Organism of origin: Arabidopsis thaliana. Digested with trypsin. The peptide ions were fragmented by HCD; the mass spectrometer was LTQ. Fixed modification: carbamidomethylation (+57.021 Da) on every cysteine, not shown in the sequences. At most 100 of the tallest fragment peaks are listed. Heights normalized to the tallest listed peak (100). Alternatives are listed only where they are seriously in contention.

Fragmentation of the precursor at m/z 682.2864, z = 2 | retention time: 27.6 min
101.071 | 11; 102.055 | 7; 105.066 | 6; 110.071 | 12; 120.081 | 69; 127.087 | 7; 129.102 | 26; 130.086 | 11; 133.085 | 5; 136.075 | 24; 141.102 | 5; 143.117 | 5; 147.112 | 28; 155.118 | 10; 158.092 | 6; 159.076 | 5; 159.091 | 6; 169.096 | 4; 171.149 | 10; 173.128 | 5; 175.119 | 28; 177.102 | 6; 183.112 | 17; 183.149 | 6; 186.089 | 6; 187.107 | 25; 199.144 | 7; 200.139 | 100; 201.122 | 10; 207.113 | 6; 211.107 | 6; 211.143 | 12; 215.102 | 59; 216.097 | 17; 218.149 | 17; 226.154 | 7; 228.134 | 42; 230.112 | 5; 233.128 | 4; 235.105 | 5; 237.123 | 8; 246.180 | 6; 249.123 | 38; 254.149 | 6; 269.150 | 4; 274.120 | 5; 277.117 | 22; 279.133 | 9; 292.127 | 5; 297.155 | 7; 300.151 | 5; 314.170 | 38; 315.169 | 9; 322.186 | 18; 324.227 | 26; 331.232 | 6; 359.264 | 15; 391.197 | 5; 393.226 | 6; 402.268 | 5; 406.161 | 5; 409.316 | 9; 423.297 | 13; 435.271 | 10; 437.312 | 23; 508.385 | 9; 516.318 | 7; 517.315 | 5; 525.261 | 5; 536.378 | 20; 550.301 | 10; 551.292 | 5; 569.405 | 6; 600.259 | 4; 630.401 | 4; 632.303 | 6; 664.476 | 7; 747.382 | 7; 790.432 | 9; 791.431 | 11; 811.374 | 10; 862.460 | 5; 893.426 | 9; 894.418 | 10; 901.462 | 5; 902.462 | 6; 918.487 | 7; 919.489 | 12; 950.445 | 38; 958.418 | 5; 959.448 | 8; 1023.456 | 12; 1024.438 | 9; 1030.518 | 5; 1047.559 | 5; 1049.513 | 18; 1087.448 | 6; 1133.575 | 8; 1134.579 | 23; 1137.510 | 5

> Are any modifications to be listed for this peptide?
Yes, it is modified: oxidation on M4 and oxidation on M6.

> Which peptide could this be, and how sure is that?
#1 FEEM[Oxidation]NM[Oxidation]DLFR: near certain

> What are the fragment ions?
120.081 [imm F]; 249.123 [a2+]; 175.119 [y1+]; 277.117 [b2+]; 322.186 [y2+]; 1023.456 [y8-CH4SO+]; 435.271 [y3+]; 550.301 [y4+]; 811.374 [y6+]; 894.418 [y7-CH4SO+]; 102.055 [imm E]; 747.382 [y6-CH4SO+]; 158.092 [y1-NH3+]; 1087.448 [y8+]; 406.161 [b3+]; 958.418 [y7+]

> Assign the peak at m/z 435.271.
m/z 435.271 corresponds to y3+, i.e. the last 3 residues (LFR), charge 1+.